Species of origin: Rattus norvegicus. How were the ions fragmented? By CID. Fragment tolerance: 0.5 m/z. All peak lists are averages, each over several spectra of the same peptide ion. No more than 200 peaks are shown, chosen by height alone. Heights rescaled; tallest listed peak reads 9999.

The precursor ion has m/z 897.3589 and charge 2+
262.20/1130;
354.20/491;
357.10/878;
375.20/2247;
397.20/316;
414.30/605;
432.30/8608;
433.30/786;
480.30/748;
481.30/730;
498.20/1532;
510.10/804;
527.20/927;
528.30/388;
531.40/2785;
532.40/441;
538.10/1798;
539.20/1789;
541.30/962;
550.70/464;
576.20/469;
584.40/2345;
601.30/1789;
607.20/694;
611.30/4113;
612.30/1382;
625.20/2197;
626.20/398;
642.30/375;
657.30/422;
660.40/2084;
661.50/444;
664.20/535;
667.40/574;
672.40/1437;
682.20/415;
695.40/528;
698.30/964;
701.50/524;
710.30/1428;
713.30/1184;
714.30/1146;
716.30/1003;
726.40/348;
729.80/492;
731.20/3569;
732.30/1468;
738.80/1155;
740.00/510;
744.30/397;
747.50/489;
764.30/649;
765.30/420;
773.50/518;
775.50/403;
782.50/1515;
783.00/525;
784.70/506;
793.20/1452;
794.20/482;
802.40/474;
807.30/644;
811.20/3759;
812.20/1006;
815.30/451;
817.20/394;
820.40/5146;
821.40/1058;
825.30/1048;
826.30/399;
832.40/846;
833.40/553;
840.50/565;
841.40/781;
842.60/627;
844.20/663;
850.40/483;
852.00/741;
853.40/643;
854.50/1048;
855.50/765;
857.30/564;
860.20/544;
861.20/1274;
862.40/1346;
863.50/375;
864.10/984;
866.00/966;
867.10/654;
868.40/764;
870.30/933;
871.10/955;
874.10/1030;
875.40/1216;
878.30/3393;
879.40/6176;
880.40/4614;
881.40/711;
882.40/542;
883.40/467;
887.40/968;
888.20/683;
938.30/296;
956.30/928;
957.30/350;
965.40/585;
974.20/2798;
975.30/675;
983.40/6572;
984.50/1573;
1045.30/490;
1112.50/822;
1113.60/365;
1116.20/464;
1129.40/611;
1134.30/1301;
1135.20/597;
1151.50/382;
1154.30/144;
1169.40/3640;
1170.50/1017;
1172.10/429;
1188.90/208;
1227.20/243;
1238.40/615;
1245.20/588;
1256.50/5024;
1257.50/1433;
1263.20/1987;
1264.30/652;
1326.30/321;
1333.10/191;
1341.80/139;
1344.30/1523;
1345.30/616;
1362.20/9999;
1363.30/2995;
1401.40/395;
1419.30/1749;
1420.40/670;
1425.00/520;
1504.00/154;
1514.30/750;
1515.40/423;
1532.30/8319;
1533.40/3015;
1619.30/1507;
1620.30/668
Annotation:
y2 262.20
y3 375.20
y4 432.30
y5 531.40
y6 660.40
y7 820.40
y8 983.40
y9 1112.50
y10 1169.40
y11 1256.50
y12²⁺ 710.30
y13²⁺ 738.80
y14²⁺ 782.50
b5 538.10
b6 625.20
b7 682.20
b8 811.20
b9 974.20
b10 1134.30
b11 1263.20
b12 1362.20
b13 1419.30
b14 1532.30
y6-H2O 642.30
y7-H2O 802.40
y8-H2O 965.40
y10-H2O 1151.50
y11-H2O 1238.40
b6-H2O 607.20
b7-H2O 664.20
b8-H2O 793.20
b9-H2O 956.30
b10-H2O 1116.20
b12-H2O 1344.30
a5 510.10
b4-H2O or y3-H2O 357.10
y4+i 433.30
y5+i 532.40
b6+i 626.20
y6+i 661.50
b8-H2O+i 794.20
b8+i 812.20
y7+i 821.40
b9-H2O+i 957.30
b9+i 975.30
y8+i 984.50
y9+i 1113.60
b10+i 1135.20
y10+i 1170.50
y11+i 1257.50
b11+i 1264.30
b12-H2O+i 1345.30
b12+i 1363.30
b13+i 1420.40
b14+i 1533.40
Candidate: C(pyrocam)SSGYSGEYC(cam)EVGLSR
Conf.: very high, 99%
PTMs: cyclised carbamidomethylation on C1 and carbamidomethylation on C10; Cleavages seen: 13 of 15; Taxon: Rattus norvegicus